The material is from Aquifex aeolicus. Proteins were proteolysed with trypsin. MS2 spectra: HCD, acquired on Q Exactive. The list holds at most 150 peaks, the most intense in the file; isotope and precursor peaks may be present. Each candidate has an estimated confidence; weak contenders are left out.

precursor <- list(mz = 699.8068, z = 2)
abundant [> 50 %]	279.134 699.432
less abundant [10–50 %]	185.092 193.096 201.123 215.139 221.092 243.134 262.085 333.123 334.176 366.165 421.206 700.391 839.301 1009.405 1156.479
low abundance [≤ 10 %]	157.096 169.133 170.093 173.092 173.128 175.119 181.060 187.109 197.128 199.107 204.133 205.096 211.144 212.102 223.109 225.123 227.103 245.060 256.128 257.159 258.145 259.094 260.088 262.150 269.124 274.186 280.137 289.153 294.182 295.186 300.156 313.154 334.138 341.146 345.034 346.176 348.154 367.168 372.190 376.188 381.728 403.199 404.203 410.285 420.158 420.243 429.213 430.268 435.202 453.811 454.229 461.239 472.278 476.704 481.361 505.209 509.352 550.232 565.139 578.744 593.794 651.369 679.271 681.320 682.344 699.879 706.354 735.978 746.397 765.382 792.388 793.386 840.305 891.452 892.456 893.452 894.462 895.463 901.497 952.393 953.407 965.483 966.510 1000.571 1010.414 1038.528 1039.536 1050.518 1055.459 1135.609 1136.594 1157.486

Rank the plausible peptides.
EIFGIC[+57.0215]EDC[+57.0215]QK (99%)

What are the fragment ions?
{"215.139": "a2", "225.123": "b2-H2O", "243.134": "b2", "258.145": "y2-NH3", "372.190": "b3-H2O", "420.158": "y6 2+", "429.213": "b4-H2O", "435.202": "y3", "476.704": "y7 2+", "505.209": "y8 2+", "550.232": "y4", "565.139": "int(C[+57.0215]EDC[+57.0215])", "578.744": "y9 2+", "679.271": "y5", "839.301": "y6", "840.305": "y6 isotope", "952.393": "y7", "1009.405": "y8", "1010.414": "y8 isotope", "1156.479": "y9", "1157.486": "y9 isotope"}

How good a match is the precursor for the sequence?
+2.5 ppm, based on a calculated m/z of 699.8050.

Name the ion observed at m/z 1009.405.
Identity of m/z 1009.405: y8 - the last 8 residues (GICEDCQK), charge 1+.

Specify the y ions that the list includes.
y3, y4, y5, y6, y7, y8 and y9.